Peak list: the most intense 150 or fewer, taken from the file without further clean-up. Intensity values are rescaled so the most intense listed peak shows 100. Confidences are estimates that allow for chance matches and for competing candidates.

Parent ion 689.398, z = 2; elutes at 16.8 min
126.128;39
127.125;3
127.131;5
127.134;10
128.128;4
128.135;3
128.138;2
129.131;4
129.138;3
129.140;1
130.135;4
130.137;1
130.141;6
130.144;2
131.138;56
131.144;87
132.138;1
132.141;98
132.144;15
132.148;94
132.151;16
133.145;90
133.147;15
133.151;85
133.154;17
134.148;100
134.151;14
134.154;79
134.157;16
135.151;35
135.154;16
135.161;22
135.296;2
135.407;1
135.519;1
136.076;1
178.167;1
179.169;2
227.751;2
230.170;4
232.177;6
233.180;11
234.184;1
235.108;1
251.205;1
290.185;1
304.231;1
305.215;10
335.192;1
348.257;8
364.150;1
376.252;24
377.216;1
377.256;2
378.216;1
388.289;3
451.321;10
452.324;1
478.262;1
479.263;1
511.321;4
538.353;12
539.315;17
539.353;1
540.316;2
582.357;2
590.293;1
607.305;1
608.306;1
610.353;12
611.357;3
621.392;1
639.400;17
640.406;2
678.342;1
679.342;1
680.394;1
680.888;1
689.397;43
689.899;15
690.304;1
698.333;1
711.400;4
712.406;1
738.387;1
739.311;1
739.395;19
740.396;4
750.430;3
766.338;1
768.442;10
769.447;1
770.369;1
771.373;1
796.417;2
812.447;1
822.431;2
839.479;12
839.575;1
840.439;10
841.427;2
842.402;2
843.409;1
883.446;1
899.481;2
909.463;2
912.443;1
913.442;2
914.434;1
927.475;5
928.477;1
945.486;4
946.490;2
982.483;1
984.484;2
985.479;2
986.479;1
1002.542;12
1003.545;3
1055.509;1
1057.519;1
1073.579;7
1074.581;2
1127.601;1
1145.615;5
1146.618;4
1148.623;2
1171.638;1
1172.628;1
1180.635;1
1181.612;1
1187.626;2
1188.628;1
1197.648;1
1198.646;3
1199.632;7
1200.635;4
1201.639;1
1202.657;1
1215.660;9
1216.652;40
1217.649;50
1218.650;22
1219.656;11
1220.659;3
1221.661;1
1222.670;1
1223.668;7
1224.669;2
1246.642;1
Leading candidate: [+304.2071]-AYAETSK[+304.2071]
Confidence: almost certain
Alternatives: none
Elemental formula: C49[13C]14H102N10[15N]4O19
Calculated mass: 1376.7797 Da
Share of listed intensity explained: 82%
Protein: Melanoma-associated antigen B2 (MAGEB2, O15479)
Location: 279-285
Precursor neutral mass: 1376.781 Da
Residues whose order the peaks leave open: none
Ion assignments: 126.128: reporter ion, 127.125: reporter ion, 127.131: reporter ion, 127.134: reporter ion, 128.128: reporter ion, 128.135: reporter ion, 128.138: reporter ion, 129.131: reporter ion, 129.138: reporter ion, 129.140: reporter ion, 130.135: reporter ion, 130.137: reporter ion, 130.141: reporter ion, 130.144: reporter ion, 131.138: reporter ion, 131.144: reporter ion, 132.138: reporter ion, 132.141: reporter ion, 132.144: reporter ion, 132.148: reporter ion, 132.151: reporter ion, 133.145: reporter ion, 133.147: reporter ion, 133.151: reporter ion, 133.154: reporter ion, 134.148: reporter ion, 134.151: reporter ion, 134.154: reporter ion, 134.157: reporter ion, 135.151: reporter ion, 135.154: reporter ion, 135.161: reporter ion, 136.076: Y immonium, 235.108: int. YA, 305.215: whole tag, 348.257: a1, 364.150: int. YAE, 376.252: b1, 377.256: b1 iso1, 451.321: y1, 452.324: y1 iso1, 511.321: a2, 538.353: y2, 539.315: b2, 539.353: y2 iso1, 540.316: b2 iso1, 582.357: a3, 610.353: b3, 611.357: b3 iso1, 621.392: y3-H2O, 639.400: y3, 640.406: y3 iso1, 680.394: prec-H2O++, 689.397: prec++, 689.899: prec++ iso1, 711.400: a4, 712.406: a4 iso1, 739.395: b4, 740.396: b4 iso1, 750.430: y4-H2O, 768.442: y4, 769.447: y4 iso1, 812.447: a5, 822.431: b5-H2O, 839.479: y5, 840.439: b5, 899.481: a6, 909.463: b6-H2O, 927.475: b6, 928.477: b6 iso1, 1002.542: y6, 1003.545: y6 iso1

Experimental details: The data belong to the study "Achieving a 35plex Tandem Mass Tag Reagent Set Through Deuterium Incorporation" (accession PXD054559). The biological material was derived from Homo sapiens. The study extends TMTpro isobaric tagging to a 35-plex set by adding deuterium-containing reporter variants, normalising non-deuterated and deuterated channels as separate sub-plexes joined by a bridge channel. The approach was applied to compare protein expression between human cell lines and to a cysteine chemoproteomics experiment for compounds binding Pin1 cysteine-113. Recorded for this sample: material: cells. Cleaved with trypsin. Fragmentation was done with HCD.